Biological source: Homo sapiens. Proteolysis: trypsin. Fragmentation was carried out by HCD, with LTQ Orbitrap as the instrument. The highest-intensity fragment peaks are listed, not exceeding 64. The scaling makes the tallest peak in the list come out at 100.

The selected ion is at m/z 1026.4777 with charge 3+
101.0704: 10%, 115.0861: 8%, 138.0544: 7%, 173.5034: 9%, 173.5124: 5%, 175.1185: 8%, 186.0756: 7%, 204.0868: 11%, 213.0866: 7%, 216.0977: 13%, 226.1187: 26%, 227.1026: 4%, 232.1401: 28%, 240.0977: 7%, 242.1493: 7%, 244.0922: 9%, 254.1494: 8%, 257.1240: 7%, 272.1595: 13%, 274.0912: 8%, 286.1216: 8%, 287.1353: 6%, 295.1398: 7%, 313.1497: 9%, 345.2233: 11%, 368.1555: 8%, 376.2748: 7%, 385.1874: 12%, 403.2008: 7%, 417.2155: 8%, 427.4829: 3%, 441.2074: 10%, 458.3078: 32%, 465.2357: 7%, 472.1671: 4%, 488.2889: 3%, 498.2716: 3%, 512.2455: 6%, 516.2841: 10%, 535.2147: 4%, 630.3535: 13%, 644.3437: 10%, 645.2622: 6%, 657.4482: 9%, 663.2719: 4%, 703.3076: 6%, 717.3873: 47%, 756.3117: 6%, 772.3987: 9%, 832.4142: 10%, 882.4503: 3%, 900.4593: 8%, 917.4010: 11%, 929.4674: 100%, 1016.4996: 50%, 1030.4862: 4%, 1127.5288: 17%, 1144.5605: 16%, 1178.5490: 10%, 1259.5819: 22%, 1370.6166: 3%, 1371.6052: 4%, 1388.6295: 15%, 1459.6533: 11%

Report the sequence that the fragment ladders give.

The precursor ion (m/z 1026.4777, charge 3+) has a neutral mass of 3076.411 Da.

Beginning at water plus a proton (19.018), read the y ions from the C-terminus:
y1 175.1185: +156.1007 = R
y2 232.1401: +57.0216 = G
y3 345.2233: +113.0832 = L/I
y4 458.3078: +113.0845 = L/I
y6 630.3535: +172.0457 = a mass that would fit D + G
y7 717.3873: +87.0338 = S
y8 832.4142: +115.0269 = D
y9 929.4674: +97.0532 = P
y10 1016.4996: +87.0322 = S
y11 1144.5605: +128.0609 = Q
y12 1259.5819: +115.0214 = D
y13 1388.6295: +129.0476 = E
y14 1459.6533: +71.0238 = A
Gap from the last y ion to MH+: 1617.77 = a stretch of undetermined residues

Take a proton (1.007) as the start and read the b series from the N-terminus:
b ion 272.1595: +271.1522 = a stretch of undetermined residues
b ion 403.2008: +131.0413 = M
b ion 516.2841: +113.0833 = L/I
b ion 644.3437: +128.0596 = Q
b ion 772.3987: +128.0550 = Q
b ion 900.4593: +128.0606 = Q
b ion 1178.5490: +278.0897 = a mass that would fit D + Y, or F + M, or M + M(+15.99)

Across the two ladders, b 1178.5490 to the complement of y 1459.6533: 440.22 = a stretch of undetermined residues

Combined: <gap 271.1522>MLQQQ<gap 278.0897><gap 440.22>AEDQSPDS<gap 172.0457>LLGR. These steps give only the mass of each gap. Read L as L or I.

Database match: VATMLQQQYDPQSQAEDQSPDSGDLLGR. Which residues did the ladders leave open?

VAT weighs 271.153, for the gap of 271.1522.
YD weighs 278.090, for the gap of 278.0897.
PQSQ weighs 440.202, for the gap of 440.22.
GD weighs 172.048, for the gap of 172.0457.
Its calculated mass is 3076.404 Da, and the precursor gives 3076.411.

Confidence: 0.99
Peaks accounted for:
mz,ion
101.0704,Q immonium
175.1185,y1
213.0866,internal DP
216.0977,internal QS
226.1187,internal PQ
232.1401,y2
242.1493,internal LQ
244.0922,internal DQ
254.1494,b3-H2O
257.1240,internal QQ
272.1595,b3
287.1353,internal SQA
295.1398,internal PQS-H2O
313.1497,internal PQS
345.2233,y3
385.1874,b4-H2O
403.2008,b4
417.2155,internal ATML
441.2074,internal PQSQ
458.3078,y4
465.2357,y9(2+)
472.1671,internal PDSGD
488.2889,a5
498.2716,b5-H2O
512.2455,internal PQSQA
516.2841,b5
535.2147,internal QQYD
630.3535,y6
644.3437,b6
717.3873,y7
772.3987,b7
832.4142,y8
882.4503,b8-H2O
900.4593,b8
929.4674,y9
1016.4996,y10
1127.5288,y11-NH3
1144.5605,y11
1178.5490,b10
1259.5819,y12
1370.6166,y13-H2O
1371.6052,y13-NH3
1388.6295,y13
1459.6533,y14